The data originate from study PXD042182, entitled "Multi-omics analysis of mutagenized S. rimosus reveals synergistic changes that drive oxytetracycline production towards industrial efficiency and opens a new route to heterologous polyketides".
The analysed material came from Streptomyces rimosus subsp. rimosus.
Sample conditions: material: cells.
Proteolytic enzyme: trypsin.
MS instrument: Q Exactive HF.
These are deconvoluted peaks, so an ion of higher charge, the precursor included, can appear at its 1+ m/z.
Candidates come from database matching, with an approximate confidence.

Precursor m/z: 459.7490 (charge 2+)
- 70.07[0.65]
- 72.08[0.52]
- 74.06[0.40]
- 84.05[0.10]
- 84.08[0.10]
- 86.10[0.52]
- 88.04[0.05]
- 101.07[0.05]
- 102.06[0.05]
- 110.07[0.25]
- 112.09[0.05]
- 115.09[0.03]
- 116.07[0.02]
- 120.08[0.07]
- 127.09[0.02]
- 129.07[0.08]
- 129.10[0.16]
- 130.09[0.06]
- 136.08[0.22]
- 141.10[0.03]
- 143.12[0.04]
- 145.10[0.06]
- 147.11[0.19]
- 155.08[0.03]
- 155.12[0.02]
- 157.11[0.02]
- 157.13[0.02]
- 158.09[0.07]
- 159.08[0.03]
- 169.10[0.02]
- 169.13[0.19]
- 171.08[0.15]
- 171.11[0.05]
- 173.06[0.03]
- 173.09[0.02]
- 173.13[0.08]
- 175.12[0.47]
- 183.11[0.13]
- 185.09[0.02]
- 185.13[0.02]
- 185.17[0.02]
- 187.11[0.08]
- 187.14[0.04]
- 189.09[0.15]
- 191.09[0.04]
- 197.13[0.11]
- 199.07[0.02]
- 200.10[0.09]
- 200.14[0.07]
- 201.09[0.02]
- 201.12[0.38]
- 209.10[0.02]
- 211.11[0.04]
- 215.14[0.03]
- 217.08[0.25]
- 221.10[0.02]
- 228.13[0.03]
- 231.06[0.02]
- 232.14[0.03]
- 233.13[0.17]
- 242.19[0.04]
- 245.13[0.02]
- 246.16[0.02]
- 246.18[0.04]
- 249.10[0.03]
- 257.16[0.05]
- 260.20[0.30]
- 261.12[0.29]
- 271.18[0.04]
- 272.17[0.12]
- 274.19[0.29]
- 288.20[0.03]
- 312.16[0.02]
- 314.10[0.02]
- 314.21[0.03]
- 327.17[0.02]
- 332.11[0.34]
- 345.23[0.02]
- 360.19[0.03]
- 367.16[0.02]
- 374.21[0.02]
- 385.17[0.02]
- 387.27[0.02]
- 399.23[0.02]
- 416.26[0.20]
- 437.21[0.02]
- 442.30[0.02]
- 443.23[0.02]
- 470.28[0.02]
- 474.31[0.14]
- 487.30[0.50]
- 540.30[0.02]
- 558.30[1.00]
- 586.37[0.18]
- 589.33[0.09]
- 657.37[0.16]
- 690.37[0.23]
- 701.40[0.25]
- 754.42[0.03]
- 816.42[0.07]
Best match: EVTDSIVR [confident, 99%]
Theoretical neutral mass: 917.4818 Da
Mass error: +1.8 ppm
Bonds covered: 6 of 7
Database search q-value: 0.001
Observed mass: 917.483 Da
Order not shown by the fragments: E1-V2
Peak assignments: 72.08 -> imm(V) | 86.10 -> imm(L/I) | 175.12 -> y1 | 74.06 -> imm(T) | 201.12 -> a2 | 274.19 -> y2 | 690.37 -> y6 | 474.31 -> y4 | 84.05 -> imm(E-H2O) | 589.33 -> y5 | 158.09 -> y1-NH3 | 88.04 -> imm(D) | 102.06 -> a1 | 112.09 -> imm(R-NH3) | 257.16 -> y2-NH3 | 211.11 -> b2-H2O | 157.11 -> y1-H2O | 387.27 -> y3 | 312.16 -> b3-H2O